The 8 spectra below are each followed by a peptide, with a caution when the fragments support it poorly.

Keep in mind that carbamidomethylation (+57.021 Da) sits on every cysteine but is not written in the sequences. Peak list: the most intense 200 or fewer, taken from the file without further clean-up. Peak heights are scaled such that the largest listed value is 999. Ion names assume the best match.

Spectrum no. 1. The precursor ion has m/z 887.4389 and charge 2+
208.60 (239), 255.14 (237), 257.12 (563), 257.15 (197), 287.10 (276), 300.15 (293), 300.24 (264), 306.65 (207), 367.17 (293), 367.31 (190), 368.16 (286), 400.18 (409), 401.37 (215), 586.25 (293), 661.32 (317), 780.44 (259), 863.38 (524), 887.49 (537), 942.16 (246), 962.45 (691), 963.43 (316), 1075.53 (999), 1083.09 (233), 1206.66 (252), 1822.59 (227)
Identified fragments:
257.12: y2+
661.32: y5+
863.38: y7+
962.45: y8+
1075.53: y9+
300.15: b3+
586.25: b6+
367.17: y3-H2O+
368.16: y3-NH3+
Peptide: DALGNDIIVSDYLQTH, fairly confident, 90%
Mods: none
Share of listed intensity explained: 50%
Bond coverage: 7 of 15

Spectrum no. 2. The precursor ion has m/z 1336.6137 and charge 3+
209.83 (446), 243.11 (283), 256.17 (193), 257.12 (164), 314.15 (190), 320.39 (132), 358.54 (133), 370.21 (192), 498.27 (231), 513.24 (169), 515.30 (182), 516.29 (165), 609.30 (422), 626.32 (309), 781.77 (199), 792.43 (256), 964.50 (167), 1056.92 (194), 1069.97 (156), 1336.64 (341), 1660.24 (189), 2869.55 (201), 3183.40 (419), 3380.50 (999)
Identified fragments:
516.29: y4+
792.43: y6+
964.50: y8+
256.17: b3+
370.21: b4+
498.27: b5+
626.32: b6+
609.30: b6-NH3+
257.12: int(AAN)
314.15: int(ANQ)
Peptide: IAANQQPTPSSSTNTSGTSEHQSVGNM(ox)SLN(deam)GDLYNQVR, tentative, 40%; alternatively IAANQQPTPSSSTNTSGTSEHQSVGN(deam)M(ox)SLNGDLYNQVR, doubtful, 5%; alternatively IAANQQPTPSSSTN(deam)TSGTSEHQSVGNM(ox)SLNGDLYNQVR, doubtful, 5%

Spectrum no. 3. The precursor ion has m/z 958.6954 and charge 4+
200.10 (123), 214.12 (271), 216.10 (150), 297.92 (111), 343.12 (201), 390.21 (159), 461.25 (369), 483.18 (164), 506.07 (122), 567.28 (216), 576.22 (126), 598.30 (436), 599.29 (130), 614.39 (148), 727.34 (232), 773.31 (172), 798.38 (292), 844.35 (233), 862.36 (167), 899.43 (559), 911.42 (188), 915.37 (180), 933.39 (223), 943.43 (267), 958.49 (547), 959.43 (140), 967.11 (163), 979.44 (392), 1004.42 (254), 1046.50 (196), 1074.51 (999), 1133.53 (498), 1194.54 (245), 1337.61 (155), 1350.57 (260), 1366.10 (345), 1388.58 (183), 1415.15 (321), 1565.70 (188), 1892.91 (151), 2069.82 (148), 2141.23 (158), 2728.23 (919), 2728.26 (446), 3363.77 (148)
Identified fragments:
390.21: y3+
461.25: y4+
598.30: y5+
200.10: y5+++
727.34: y6+
798.38: y7+
899.43: y8+
1046.50: y9+
1133.53: y10+
567.28: y10++
1350.57: y12+
1565.70: y14+
979.44: y18++
943.43: y27+++
967.11: y28+++
576.22: b7+
862.36: b10+
933.39: b11+
1004.42: b12+
343.12: b4-H2O+
773.31: b9-H2O+
844.35: b10-H2O+
915.37: b11-H2O+
214.12: int(AAA)
216.10: int(SQ)
Peptide: SN(deam)GTSAGSQAAAVGGDLTSQIHALASQGCSFTAEHANTR, fairly confident, 85%
Mods: deamidation on N2
Share of listed intensity explained: 52%
Bond coverage: 15 of 38

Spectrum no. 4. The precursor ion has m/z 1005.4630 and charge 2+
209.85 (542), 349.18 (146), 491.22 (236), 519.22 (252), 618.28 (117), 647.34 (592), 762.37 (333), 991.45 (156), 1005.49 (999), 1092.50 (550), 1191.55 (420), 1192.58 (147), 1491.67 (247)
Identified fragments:
349.18: y3+
647.34: y7+
762.37: y8+
991.45: y10+
1092.50: y11+
1191.55: y12+
1491.67: y15+
519.22: b5+
491.22: a5+
Peptide: SPNGYSNVVTNDN(deam)GAGLSSR, fairly confident, 90%
Mods: deamidation on N13
Share of listed intensity explained: 62%
Bond coverage: 7 of 19

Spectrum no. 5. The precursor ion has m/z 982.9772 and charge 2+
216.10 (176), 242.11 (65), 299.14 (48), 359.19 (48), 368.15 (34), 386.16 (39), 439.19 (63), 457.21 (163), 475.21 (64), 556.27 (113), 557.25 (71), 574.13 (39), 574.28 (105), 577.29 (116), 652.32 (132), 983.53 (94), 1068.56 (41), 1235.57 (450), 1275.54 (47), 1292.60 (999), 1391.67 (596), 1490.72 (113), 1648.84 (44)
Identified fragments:
652.32: y5+
1235.57: y11+
1292.60: y12+
1391.67: y13+
1490.72: y14+
216.10: b2+
475.21: b5+
574.28: b6+
577.29: y4-H2O+
299.14: b3-H2O+
386.16: b4-H2O+
457.21: b5-H2O+
556.27: b6-H2O+
557.25: b6-NH3+
242.11: int(GPS)
359.19: int(TSAV)
Peptide: NTTSAVVGPSGVNEGW(ox)AFR, doubtful, 35%

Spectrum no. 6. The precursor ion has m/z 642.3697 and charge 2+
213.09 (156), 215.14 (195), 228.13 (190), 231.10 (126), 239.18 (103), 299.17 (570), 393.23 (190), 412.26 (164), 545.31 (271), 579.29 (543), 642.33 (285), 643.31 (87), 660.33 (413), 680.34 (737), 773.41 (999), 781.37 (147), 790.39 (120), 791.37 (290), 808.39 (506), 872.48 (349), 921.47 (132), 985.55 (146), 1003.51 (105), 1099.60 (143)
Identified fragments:
545.31: y4+
660.33: y5+
773.41: y6+
872.48: y7+
985.55: y8+
1099.60: y9+
299.17: b3+
412.26: b4+
228.13: int(LN)
Peptide: ALNLVLN(deam)QIER, confident, 98%
Mods: deamidation on N7
Share of listed intensity explained: 47%
Bond coverage: 6 of 10

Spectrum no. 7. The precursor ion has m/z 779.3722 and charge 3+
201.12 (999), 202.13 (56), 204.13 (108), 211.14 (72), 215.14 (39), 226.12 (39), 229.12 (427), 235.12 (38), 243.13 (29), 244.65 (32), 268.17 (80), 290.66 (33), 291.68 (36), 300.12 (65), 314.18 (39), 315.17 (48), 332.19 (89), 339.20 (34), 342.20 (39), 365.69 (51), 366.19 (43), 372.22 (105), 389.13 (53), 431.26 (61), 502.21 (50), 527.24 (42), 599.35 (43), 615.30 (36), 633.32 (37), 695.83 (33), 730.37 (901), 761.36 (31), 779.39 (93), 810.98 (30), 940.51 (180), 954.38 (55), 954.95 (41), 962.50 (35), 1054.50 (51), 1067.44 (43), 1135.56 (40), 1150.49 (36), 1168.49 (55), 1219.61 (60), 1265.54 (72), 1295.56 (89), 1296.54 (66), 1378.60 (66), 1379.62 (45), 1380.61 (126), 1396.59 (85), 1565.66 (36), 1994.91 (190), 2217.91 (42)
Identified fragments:
204.13: y2+
332.19: y3+
431.26: y4+
633.32: y6+
730.37: y7+
365.69: y7++
940.51: y9+
1380.61: y13+
1994.91: y19+
1054.50: y20++
229.12: b2+
342.20: b3+
1295.56: b12+
1396.59: b13+
315.17: y3-NH3+
615.30: y6-H2O+
1378.60: b13-H2O+
201.12: a2+
211.14: int(PI)
215.14: int(EL-CO)
243.13: int(EL)
300.12: int(PSD)
389.13: int(SGDE)
527.24: int(PSDVQ)
202.13: a2+ M+1
Peptide: DIISGDELISDDTPIPSDVQGK and a sodium ion in place of a proton (+21.982 Da), position not fixed by the fragments, tentative, 40%

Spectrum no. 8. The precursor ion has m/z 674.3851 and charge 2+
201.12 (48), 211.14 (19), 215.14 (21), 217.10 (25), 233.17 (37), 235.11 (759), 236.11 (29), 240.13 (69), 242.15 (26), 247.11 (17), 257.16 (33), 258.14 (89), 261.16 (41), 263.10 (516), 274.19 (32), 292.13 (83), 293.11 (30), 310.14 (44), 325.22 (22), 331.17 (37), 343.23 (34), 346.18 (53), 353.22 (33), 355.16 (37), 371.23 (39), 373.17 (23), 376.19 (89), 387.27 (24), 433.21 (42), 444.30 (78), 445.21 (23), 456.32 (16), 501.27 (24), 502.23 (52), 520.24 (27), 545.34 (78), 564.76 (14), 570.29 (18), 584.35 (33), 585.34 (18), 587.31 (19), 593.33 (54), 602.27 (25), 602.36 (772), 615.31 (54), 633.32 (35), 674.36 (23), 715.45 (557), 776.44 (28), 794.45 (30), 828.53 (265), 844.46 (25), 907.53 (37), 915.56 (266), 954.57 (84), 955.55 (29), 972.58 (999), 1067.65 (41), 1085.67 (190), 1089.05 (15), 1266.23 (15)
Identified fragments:
387.27: y3+
715.45: y7+
828.53: y8+
972.58: y10+
261.16: b2+
376.19: b3+
520.24: b5+
633.32: b6+
954.57: y10-H2O+
955.55: y10-NH3+
445.21: b4-H2O+
502.23: b5-H2O+
615.31: b6-H2O+
233.17: a2+
240.13: int(SGL-H2O)
258.14: int(SGL)
371.23: int(GITV)
373.17: int(DSGL)
Peptide: IFDSGLGGITVLR, leaning, 70%; alternatively IFDGSLGGITVLR, doubtful, 10%
These differ by one swap of neighbours.

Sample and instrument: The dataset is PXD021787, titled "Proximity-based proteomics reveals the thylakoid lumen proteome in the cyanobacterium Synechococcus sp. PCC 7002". Organisms in this study: Synechococcus sp. and Picosynechococcus sp. PCC 7002. The enzyme used for digestion was trypsin. Note that the instrument was Q Exactive HF-X. Multiply charged fragments may be listed at their singly charged m/z, since the data were charge-deconvoluted.